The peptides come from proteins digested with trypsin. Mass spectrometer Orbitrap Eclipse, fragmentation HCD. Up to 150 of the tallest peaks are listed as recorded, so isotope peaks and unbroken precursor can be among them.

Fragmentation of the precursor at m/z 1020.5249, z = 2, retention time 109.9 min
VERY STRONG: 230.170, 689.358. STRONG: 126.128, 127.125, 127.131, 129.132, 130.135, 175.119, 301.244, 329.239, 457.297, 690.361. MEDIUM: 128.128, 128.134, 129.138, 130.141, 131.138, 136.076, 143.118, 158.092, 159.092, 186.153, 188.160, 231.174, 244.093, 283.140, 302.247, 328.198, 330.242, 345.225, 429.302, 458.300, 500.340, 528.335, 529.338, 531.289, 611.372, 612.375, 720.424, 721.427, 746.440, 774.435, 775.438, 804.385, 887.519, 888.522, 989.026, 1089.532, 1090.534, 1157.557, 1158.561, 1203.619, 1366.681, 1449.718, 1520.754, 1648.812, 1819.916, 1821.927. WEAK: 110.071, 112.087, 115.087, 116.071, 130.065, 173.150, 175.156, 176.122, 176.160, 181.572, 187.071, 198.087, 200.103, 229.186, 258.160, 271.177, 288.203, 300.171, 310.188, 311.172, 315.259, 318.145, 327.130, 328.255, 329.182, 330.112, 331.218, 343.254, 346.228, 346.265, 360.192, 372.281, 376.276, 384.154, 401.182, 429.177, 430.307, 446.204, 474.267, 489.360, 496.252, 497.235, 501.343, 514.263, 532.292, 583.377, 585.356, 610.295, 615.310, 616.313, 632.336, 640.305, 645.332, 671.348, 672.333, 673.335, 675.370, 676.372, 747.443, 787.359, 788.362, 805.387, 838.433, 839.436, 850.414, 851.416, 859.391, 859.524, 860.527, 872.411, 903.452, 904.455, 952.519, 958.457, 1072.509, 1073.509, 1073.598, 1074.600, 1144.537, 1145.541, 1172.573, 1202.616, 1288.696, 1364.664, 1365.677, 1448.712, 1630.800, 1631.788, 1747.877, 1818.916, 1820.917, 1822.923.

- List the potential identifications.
  (+229.16)-VQAM(+15.99)YIWVDGTGEGLR (prob. 99%)

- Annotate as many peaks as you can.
  intact tag = 230.170 | y7 = 689.358 | a1 = 301.244 | b1 = 329.239 | b2 = 457.297 | y7 isotope = 690.361 | reporter = 126.128 | reporter = 127.125 | reporter = 130.135 | y1 = 175.119 | reporter = 129.132 | reporter = 127.131 | b3 = 528.335 | reporter = 128.128 | reporter = 128.134 | reporter = 129.138 | reporter = 130.141 | y3 = 345.225 | b4-64 = 611.372 | reporter = 131.138 | b5-64 = 774.435 | b6-64 = 887.519 | a3 = 500.340 | immonium W = 159.092 | b5-64 isotope = 775.438 | a2 = 429.302 | y5 = 531.289 | immonium Y = 136.076 | b2 isotope = 458.300 | y1-17 = 158.092 | b6-64 isotope = 888.522 | b4-64 isotope = 612.375 | intact tag isotope = 231.174 | y10 isotope = 1090.534 | y3-17 = 328.198 | b3 isotope = 529.338 | b1 isotope = 330.242 | y10 = 1089.532 | a1 isotope = 302.247 | y8 = 804.385 | GEG internal = 244.093 | b4 = 675.370 | y3 isotope = 346.228 | y7-18 = 671.348 | y7-17 = 672.333 | y8 isotope = 805.387 | y5-17 = 514.263 | y9 = 903.452 | GE internal = 187.071 | b5 = 838.433 | y5 isotope = 532.292 | y7-17 isotope = 673.335 | a3 isotope = 501.343 | y11 = 1202.616 | y10-17 isotope = 1073.509 | b5 isotope = 839.436 | b7-64 isotope = 1074.600 | y2-17 = 271.177 | y9 isotope = 904.455 | QA internal = 200.103 | y8-17 = 787.359 | b7-64 = 1073.598 | y4 = 474.267 | y6-17 = 615.310 | IW internal = 300.171 | y13-64 = 1448.712 | y10-17 = 1072.509 | y2 = 288.203 | b4 isotope = 676.372 | WVD internal = 401.182 | a2 isotope = 430.307 | y1 isotope = 176.122 | immonium R-17 = 112.087 | y6-17 isotope = 616.313 | y6 = 632.336 | y8-17 isotope = 788.362

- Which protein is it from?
  Glutamine synthetase (Glul, P15105), residues 26 to 41.